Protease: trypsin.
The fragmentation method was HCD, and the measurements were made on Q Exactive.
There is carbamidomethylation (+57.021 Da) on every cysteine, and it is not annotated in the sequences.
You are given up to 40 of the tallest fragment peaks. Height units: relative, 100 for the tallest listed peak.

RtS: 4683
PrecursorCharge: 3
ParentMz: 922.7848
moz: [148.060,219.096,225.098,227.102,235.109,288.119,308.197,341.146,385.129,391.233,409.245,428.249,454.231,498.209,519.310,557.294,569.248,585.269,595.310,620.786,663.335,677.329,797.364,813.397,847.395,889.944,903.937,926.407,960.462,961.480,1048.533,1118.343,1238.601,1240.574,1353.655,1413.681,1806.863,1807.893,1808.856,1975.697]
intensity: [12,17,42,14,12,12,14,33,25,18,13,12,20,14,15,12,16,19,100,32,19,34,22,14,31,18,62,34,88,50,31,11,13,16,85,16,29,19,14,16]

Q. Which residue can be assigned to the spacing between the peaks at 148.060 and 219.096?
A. Peak-to-peak difference 71.036; matches alanine (A), residue mass 71.037.

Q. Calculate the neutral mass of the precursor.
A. The m/z less the proton mass (1.00728), all multiplied by 3, is 2765.333 Da.

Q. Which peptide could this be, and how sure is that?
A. SHCIAEVEKDAIPENLPPLTADFAE
P(correct): 99%
Lower-ranked matches: nothing close

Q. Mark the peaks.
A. y1 at 148.060; y2 at 219.096; b2 at 225.098; PE internal at 227.102; TAD internal at 288.119; LPP internal at 308.197; PEN internal at 341.146; b3 at 385.129; PPLT internal at 409.245; KDAI internal at 428.249; IPEN internal at 454.231; b4 at 498.209; b5 at 569.248; b10^2 at 585.269; PPLTAD internal at 595.310; b11^2 at 620.786; b12^2 at 677.329; b7 at 797.364; b15^2 at 847.395; b16^2 at 903.937; b8 at 926.407; y9 at 960.462; b19-H2O^2 at 1048.533; b11 at 1240.574; b12 at 1353.655; y13 at 1413.681; b16 at 1806.863

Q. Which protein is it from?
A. Albumin (ALB, P02769, Bos taurus), residues 310 to 334.